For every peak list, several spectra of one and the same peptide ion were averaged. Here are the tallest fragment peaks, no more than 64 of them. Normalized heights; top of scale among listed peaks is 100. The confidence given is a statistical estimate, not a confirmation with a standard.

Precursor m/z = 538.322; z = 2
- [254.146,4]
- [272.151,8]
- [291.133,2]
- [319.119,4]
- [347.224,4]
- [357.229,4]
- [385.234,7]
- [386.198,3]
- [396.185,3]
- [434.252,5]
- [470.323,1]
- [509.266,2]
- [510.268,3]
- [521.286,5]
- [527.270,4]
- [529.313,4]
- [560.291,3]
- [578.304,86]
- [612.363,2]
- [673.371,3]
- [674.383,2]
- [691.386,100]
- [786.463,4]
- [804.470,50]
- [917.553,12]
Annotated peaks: b3-H2O = 254.146; b3 = 272.151; int GSSS = 319.119; y3 = 347.224; b4 = 385.234; y4 = 434.252; y5 = 521.286; parent-H2O++ = 529.313; y6-H2O = 560.291; y6 = 578.304; y7-H2O = 673.371; y7-H2O iso1 = 674.383; y7 = 691.386; y8-H2O = 786.463; y8 = 804.470; y9 = 917.553
Candidate: GTLLLGSSSLK
Certainty: 99%
Modifications: none
Chemical formula: C47H86N12O16
Intensity explained: 92%

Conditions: Derived from Zea mays. Fragmentation = CID.